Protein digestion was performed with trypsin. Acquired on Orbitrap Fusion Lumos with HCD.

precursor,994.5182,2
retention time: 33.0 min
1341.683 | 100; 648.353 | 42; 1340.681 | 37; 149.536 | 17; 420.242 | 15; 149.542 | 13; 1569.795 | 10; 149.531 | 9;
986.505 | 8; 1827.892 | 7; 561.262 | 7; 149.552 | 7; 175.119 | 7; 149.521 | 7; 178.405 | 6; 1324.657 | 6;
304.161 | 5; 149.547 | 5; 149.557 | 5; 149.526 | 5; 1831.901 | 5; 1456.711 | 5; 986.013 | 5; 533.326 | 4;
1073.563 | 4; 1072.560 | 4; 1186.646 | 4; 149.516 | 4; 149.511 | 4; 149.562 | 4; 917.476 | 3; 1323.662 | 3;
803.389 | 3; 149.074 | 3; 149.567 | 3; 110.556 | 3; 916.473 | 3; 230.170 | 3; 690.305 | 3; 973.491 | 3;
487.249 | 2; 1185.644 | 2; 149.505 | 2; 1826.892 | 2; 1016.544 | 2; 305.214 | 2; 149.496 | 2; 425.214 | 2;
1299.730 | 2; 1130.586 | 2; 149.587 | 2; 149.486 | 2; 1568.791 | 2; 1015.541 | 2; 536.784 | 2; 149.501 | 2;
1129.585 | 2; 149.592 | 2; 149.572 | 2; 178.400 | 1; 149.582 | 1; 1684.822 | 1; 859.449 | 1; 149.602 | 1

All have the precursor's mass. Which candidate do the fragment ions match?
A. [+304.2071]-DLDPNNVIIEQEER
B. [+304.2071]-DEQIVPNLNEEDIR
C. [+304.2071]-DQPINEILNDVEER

A, peptide [+304.2071]-DLDPNNVIIEQEER.

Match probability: 99%
What each peak is:
- 175.119: y1
- 304.161: y2
- 305.214: whole tag
- 420.242: b1
- 425.214: int. PNNV
- 533.326: b2
- 561.262: y4
- 648.353: b3
- 690.305: y5
- 803.389: y6
- 859.449: b5
- 916.473: y7
- 917.476: y7 iso1
- 973.491: b6
- 986.013: precursor-17(2+)
- 986.505: precursor-17(2+) iso1
- 1015.541: y8
- 1016.544: y8 iso1
- 1072.560: b7
- 1073.563: b7 iso1
- 1129.585: y9
- 1130.586: y9 iso1
- 1185.644: b8
- 1323.662: y11-17
- 1340.681: y11
- 1568.791: y13